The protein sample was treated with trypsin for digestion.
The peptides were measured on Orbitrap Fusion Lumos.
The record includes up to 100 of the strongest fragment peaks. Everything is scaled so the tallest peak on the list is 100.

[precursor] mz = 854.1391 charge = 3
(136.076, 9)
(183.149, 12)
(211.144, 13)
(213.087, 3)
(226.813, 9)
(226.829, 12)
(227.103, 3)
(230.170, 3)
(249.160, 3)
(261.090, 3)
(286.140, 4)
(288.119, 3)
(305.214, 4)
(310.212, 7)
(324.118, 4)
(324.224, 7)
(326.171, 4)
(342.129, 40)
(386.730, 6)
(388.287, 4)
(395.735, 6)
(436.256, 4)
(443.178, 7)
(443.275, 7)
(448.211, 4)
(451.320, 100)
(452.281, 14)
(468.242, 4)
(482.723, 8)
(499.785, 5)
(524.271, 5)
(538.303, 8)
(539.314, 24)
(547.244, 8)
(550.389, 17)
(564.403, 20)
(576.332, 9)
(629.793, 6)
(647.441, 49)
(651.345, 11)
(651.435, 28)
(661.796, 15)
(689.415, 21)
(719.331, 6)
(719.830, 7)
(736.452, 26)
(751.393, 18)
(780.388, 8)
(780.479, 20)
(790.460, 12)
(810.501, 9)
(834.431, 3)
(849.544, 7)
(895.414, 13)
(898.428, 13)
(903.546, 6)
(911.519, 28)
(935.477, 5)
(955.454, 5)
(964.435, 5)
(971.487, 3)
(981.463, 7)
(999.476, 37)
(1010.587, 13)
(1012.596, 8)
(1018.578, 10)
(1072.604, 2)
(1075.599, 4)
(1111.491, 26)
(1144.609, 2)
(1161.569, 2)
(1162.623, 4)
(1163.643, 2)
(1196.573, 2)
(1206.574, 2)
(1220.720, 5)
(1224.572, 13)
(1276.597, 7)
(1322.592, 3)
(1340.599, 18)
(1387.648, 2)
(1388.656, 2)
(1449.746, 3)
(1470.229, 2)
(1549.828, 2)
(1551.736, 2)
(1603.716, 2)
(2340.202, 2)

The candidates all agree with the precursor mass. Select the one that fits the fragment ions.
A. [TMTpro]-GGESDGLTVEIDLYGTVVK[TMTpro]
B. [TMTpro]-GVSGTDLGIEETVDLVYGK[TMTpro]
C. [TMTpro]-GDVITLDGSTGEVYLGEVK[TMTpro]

Which one? C, [TMTpro]-GDVITLDGSTGEVYLGEVK[TMTpro]. Compare the matched b and y ions: 2 for A, 1 for B and 13 for C.

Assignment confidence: high
Assignments: 136.076 -> immonium Y, 286.140 -> int. LDG, 288.119 -> int. TGE, 305.214 -> cleaved tag, 451.320 -> y1, 550.389 -> y2, 576.332 -> b3, 689.415 -> b4, 736.452 -> y4, 790.460 -> b5, 849.544 -> y5, 903.546 -> b6, 1012.596 -> y6, 1018.578 -> b7, 1075.599 -> b8, 1144.609 -> b9-H2O, 1162.623 -> b9, 1449.746 -> b12